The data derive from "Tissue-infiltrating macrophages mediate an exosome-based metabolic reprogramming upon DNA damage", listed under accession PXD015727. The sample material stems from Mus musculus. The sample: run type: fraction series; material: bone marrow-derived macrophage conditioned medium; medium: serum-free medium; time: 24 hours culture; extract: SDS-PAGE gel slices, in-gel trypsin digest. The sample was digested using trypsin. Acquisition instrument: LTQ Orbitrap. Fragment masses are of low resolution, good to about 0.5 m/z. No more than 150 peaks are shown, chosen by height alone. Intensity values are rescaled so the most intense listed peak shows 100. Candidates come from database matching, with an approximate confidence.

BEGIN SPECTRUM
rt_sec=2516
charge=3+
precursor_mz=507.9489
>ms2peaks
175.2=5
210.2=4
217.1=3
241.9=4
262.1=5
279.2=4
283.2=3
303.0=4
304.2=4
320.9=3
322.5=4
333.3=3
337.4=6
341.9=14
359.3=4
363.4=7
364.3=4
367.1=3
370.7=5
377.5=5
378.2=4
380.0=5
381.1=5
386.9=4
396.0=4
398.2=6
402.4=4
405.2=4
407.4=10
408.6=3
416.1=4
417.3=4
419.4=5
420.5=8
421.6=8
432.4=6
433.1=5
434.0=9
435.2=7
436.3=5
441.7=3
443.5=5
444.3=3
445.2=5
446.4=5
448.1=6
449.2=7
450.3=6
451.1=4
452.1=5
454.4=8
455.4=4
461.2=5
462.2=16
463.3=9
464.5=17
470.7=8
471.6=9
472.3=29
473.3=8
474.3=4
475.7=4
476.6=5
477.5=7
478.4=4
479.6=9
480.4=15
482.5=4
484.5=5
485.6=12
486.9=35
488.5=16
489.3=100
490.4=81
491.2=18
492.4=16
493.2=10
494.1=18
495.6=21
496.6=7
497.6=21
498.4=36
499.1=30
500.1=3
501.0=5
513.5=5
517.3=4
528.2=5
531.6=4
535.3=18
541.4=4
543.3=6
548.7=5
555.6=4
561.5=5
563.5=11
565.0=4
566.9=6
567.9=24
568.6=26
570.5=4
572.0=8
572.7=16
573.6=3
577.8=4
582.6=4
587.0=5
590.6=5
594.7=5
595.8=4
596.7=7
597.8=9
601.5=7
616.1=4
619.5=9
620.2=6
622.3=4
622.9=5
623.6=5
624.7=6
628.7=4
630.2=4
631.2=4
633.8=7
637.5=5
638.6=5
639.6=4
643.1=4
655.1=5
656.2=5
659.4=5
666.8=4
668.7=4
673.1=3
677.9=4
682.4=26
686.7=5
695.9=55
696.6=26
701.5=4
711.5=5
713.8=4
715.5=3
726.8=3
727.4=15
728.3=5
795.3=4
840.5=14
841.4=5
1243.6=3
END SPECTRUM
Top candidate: KVDEAIALFQKM[+15.9949]L
Est. probability: 99%
PTMs: oxidation on M12 | Formula: C69H116N16O20S | Monoisotopic mass: 1520.8273 Da | Precursor error: -1.6 ppm | Explained intensity: 20% | Cleavages seen: 9 of 12 | Protein match: Valine--tRNA ligase (Vars1, Q9Z1Q9) | Protein positions: 1251-1263 | Organism: Mus musculus | Precursor neutral mass: 1520.825 Da
Peak identities: y2 at 279.2; y3 at 407.4; y4 at 535.3; y5 at 682.4; y5++ at 341.9; y7++ at 434.0; b4 at 472.3; b5 at 543.3; b7 at 727.4; b8 at 840.5; b9++ at 494.1; b12++ at 695.9; b12+++ at 464.5; b2-H2O at 210.2; b9-H2O++ at 485.6; b4 M+1 at 473.3; b7 M+1 at 728.3; b8 M+1 at 841.4